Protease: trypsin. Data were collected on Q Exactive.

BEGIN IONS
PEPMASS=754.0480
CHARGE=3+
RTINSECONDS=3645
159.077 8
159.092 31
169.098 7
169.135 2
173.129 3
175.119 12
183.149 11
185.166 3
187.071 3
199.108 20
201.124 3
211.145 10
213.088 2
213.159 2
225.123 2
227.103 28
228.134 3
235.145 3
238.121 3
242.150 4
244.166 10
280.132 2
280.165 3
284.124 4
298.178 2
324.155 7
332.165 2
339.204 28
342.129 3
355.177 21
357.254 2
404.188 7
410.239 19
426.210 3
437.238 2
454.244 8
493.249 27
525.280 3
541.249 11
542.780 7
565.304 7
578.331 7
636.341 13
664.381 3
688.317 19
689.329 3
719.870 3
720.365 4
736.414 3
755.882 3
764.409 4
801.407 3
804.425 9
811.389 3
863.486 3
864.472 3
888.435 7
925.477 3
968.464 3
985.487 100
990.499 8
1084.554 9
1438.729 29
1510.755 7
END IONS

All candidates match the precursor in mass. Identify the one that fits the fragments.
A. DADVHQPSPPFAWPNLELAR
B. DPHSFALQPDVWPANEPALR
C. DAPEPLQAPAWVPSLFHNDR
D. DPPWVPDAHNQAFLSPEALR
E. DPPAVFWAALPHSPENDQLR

C, which is DAPEPLQAPAWVPSLFHNDR. Matched b and y ions: 2 for A, 2 for B, 15 for C, 2 for D and 2 for E.

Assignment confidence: 0.99
Explained peaks:
- 985.487: y8
- 159.092: imm(W)
- 1438.729: y12
- 339.204: internal-PLQ
- 227.103: internal-PE
- 493.249: y8(2+)
- 355.177: internal-PAW
- 199.108: internal-PE-CO
- 410.239: internal-PLQA
- 688.317: y5
- 636.341: internal-PEPLQA
- 175.119: y1
- 541.249: y4
- 183.149: internal-PL-CO
- 211.145: internal-PL
- 1084.554: y9
- 990.499: b10
- 159.077: a2
- 454.244: internal-PAWV
- 324.155: internal-PEP
- 578.331: internal-PLQAPA
- 169.098: internal-AP
- 542.780: y9(2+)
- 404.188: y3
- 888.435: y7
- 242.150: internal-LQ
- 284.124: b3
- 720.365: y12(2+) 13C
- 801.407: y6
- 201.124: internal-SL
- 173.129: internal-SL-CO
- 187.071: b2
- 968.464: y8-NH3
- 719.870: y12(2+)
- 280.165: internal-PSL-H2O
- 437.238: internal-PEPL
- 298.178: internal-PSL